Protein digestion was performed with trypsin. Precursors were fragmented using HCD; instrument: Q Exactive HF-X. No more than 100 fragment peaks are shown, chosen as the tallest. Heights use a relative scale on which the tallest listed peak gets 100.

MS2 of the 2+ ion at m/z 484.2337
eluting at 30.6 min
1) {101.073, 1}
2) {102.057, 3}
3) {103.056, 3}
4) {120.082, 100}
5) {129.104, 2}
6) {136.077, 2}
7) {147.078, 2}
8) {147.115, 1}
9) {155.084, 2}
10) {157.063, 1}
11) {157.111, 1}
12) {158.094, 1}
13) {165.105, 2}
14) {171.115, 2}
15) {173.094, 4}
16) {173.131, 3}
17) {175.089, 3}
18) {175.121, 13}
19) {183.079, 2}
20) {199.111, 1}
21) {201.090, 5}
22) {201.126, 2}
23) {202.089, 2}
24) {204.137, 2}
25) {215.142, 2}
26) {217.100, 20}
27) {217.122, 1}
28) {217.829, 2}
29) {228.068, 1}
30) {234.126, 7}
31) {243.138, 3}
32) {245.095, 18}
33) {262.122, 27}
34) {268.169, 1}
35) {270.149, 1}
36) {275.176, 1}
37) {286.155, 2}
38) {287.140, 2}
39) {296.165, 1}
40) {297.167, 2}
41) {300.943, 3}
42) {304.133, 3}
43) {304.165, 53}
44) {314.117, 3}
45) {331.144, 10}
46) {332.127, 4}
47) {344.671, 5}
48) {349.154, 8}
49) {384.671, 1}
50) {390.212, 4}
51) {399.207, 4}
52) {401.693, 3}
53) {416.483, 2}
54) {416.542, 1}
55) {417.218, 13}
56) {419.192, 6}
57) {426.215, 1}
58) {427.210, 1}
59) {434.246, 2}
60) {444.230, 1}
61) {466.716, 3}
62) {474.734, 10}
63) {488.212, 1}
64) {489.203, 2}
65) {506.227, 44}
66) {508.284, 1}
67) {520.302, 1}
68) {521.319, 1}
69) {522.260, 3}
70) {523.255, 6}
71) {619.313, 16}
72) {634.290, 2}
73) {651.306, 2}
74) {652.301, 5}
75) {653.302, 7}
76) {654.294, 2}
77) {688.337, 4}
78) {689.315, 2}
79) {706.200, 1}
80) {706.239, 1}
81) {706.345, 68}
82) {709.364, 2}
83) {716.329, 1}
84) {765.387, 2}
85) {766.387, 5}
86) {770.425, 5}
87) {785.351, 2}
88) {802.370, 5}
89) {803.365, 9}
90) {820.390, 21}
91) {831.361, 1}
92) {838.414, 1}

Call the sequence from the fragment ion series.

The neutral mass of the precursor (m/z 484.2337, 2+) is 966.453 Da.

From the C-terminus, the y series, with water plus one proton (19.018) as its origin:
y1 175.121: +156.103 = R
y2 304.165: +129.044 = E
y3 419.192: +115.027 = D
y4 506.227: +87.035 = S
y5 619.313: +113.086 = L/I
y6 706.345: +87.032 = S
y7 820.390: +114.045 = N
From the final y ion to the full peptide (MH+): 147.07 = F

Reading the b ions from the N-terminus, with a proton (1.007) as the start:
b2 262.122: +261.115 = tentatively F + N, order unknown
b3 349.154: +87.032 = S

The matching sequence is FNSLSDER, which has a calculated mass of 966.441 Da. Note that the steps do not separate L from I.

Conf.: secure
Annotated peaks:
- 102.06: Imm-E
- 120.08: Imm-F
- 157.11: y1-H2O
- 158.09: y1-NH3
- 173.13: SL-CO internal
- 175.12: y1
- 201.13: SL internal
- 234.13: a2
- 245.10: b2-NH3
- 262.12: b2
- 286.16: y2-H2O
- 287.14: y2-NH3
- 304.17: y2
- 331.14: b3-H2O
- 332.13: b3-NH3
- 344.67: y6-H2O++
- 349.15: b3
- 401.69: y7-H2O++
- 419.19: y3
- 444.23: b4-H2O
- 488.21: y4-H2O
- 489.20: y4-NH3
- 506.23: y4
- 619.31: y5
- 688.34: y6-H2O
- 689.32: y6-NH3
- 706.35: y6
- 803.37: y7-NH3
- 820.39: y7